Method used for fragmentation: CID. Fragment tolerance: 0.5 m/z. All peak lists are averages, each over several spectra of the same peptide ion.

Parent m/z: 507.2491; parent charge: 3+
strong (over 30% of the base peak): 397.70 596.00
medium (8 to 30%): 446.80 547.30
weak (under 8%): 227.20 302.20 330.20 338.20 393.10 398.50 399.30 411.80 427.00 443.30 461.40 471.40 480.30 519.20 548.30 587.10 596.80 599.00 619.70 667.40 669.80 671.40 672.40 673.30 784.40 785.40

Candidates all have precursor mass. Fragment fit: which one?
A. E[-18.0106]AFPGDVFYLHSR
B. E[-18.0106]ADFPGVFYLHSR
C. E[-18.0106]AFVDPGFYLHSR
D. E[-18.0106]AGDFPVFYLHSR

Answer: A

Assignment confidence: very high, 99%
Fragment assignments: 302.20 [a(3)] | 330.20 [b(3)] | 397.70 [y(10)³⁺] | 411.80 [y(6)²⁺] | 446.80 [y(11)³⁺] | 461.40 [y(7)²⁺] | 547.30 [y(9)²⁺] | 596.00 [y(10)²⁺] | 669.80 [y(11)²⁺]